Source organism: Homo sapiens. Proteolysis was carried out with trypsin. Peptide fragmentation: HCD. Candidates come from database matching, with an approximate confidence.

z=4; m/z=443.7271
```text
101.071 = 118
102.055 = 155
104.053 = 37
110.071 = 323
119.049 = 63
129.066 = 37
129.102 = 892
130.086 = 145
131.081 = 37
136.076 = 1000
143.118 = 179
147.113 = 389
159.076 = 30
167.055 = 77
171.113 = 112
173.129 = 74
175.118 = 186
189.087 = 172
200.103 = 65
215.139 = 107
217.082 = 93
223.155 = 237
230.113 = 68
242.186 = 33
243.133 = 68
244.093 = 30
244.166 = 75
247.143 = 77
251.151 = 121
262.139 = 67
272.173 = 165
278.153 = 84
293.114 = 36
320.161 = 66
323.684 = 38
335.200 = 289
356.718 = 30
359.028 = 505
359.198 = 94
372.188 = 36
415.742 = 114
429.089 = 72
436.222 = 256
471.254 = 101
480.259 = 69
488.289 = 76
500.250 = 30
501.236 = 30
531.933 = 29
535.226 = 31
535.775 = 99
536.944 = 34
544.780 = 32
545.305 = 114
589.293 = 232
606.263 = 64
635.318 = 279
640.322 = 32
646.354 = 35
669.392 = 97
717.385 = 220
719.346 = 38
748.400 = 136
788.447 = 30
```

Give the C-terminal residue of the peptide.
Lysine, written K.

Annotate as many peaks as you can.
147.113 [y1 +K] | 262.139 [y2 +D] | 589.293 [y5 +AQQ] | 717.385 [y6 +K] | 359.198 [y6^2] | 415.742 [y7^2 +L] | 480.259 [y8^2 +E] | 544.780 [y9^2 +E] | 536.944 [y13^3] | 129.102 [y1-H2O] | 130.086 [y1-NH3] | 372.188 [y3-H2O] | 500.250 [y4-H2O] | 501.236 [y4-NH3] | 471.254 [y8-H2O^2] | 535.775 [y9-H2O^2] | 101.071 [immonium Q] | 102.055 [immonium E] | 136.076 [immonium Y]

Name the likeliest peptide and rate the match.
YKTQYEELKAQQDK [0.99]

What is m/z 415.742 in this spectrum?
The identity of the m/z 415.742 peak is y7^2: the last 7 residues (LKAQQDK), charge 2+.

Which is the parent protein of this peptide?
Nucleoprotein TPR (TPR, P12270), residues 1441 to 1454.

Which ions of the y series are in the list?
y1, y2, y5, y6, y7, y8, y9 and y13.